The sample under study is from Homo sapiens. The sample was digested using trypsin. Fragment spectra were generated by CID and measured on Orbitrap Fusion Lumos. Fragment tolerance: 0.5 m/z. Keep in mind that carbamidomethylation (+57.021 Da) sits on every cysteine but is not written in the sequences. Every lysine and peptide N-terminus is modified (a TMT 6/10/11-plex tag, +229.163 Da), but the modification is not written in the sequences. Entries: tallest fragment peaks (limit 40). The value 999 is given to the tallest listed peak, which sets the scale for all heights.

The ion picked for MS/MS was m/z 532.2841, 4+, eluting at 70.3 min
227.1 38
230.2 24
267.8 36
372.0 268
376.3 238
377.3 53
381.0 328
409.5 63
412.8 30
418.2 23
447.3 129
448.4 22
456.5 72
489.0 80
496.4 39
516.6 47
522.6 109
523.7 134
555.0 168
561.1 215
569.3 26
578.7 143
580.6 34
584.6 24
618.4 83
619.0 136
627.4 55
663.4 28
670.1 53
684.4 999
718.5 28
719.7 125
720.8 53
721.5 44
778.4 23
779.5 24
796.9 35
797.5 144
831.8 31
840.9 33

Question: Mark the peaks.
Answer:
mz,ion
376.3,y1 +K
447.3,y2 +A
267.8,y3^2 +S
663.4,y4 +E
381.0,y5^2 +P
561.1,b7^2
618.4,b8^2 +D
489.0,b10^3 +MP
796.9,b11^2 +E
377.3,y1 isotope
448.4,y2 isotope

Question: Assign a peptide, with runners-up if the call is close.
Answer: ELFQHVHDMPESAK
Confidence: 98%

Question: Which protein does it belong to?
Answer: Rho GTPase-activating protein 19 (ARHGAP19, Q14CB8), residues 375 to 388.

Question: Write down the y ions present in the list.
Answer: y1, y2, y3, y4 and y5.